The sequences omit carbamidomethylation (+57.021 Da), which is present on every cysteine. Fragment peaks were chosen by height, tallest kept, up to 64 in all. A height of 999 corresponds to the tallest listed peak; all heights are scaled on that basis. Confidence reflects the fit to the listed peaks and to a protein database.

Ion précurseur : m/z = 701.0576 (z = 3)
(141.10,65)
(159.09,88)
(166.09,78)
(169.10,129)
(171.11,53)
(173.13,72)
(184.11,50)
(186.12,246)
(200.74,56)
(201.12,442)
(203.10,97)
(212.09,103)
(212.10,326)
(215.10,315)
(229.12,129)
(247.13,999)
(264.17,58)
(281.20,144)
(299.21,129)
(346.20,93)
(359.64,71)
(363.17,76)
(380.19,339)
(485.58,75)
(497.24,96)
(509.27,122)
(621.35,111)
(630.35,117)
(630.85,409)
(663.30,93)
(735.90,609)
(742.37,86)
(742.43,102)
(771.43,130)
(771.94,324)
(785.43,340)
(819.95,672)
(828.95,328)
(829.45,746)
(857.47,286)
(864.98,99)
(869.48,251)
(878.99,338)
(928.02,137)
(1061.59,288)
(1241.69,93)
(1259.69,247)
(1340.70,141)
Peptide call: GKLTGMAFRVPTPNVSVVDL
Reliability: 90%
Elemental formula: C94H157N25O27S
Theoretical neutral mass: 2100.1401 Da
Precursor error: +5.1 ppm
Explained intensity: 57%
Cleavages seen: 9 of 19
Observed mass: 2100.151 Da
Peak assignments: y2 (247.13) | y3 (346.20) | b2 (186.12) | b3 (299.21) | b10 (1061.59) | b12 (1259.69) | b12(2+) (630.35) | b14(2+) (735.90) | b15(2+) (785.43) | b16(2+) (828.95) | b18(2+) (928.02) | y2-H2O (229.12) | b2-NH3 (169.10) | b3-H2O (281.20) | b3-H2O(2+) (141.10) | b12-H2O (1241.69) | b12-H2O(2+) (621.35) | b16-H2O(2+) (819.95) | b17-H2O(2+) (869.48) | internal-PN-CO (184.11) | internal-PN (212.10) | internal-VD (215.10) | internal-PTPNV (509.27)

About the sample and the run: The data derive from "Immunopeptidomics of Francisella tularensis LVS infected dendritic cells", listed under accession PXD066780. The spectra come from peptides that were not subjected to protease digestion. The instrument in this experiment was Q Exactive.